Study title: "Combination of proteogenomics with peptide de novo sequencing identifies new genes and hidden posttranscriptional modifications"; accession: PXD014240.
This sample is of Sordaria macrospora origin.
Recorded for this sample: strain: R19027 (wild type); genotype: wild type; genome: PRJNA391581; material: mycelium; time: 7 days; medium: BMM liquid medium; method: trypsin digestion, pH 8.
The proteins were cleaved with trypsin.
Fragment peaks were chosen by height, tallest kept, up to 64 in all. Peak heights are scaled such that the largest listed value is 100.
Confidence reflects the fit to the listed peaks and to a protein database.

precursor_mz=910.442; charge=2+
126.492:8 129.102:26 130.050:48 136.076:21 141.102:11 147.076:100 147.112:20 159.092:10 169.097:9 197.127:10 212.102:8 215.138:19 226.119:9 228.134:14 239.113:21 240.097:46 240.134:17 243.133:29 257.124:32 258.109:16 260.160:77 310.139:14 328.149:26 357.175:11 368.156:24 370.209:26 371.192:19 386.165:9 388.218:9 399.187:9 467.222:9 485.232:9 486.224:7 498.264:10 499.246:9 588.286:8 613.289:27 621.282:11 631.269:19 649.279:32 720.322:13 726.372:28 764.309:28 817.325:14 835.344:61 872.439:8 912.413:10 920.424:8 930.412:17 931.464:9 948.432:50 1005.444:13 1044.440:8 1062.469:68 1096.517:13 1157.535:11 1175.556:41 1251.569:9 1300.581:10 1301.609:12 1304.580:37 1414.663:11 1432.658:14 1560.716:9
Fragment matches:
147.076 y1
260.160 y2
388.218 y3
872.439 y8
169.097 b2
399.187 b4
486.224 b5
649.279 b6
720.322 b7
835.344 b8
948.432 b9
1005.444 b10
1062.469 b11
1175.556 b12
1304.580 b13
1432.658 b14
1560.716 b15
130.050 y1-NH3
243.133 y2-NH3
370.209 y3-H2O
371.192 y3-NH3
498.264 y4-H2O
499.246 y4-NH3
631.269 b6-H2O
817.325 b8-H2O
930.412 b9-H2O
1157.535 b12-H2O
1414.663 b14-H2O
141.102 a2
621.282 a6
228.134 internal IGG
240.097 internal EQ-H2O
257.124 internal QQ
258.109 internal EQ
310.139 internal PTE-H2O
328.149 internal PTE
357.175 internal ADIG
368.156 internal EQQ-H2O
386.165 internal EQQ
136.076 imm Y
Match: APTESYADIGGLEQQIQ (99%)
Modified residues: none; Monoisotopic mass: 1818.8636 Da; Share of listed intensity explained: 75%; Bond coverage: 14 of 16; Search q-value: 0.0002; Protein match: 26S proteasome regulatory subunit 4 homolog (SMACR_03926, A0A8S8ZW13); Residues: 198-214; Protein's organism: Sordaria macrospora; Residues whose order the peaks leave open: A1-P2, T3-E4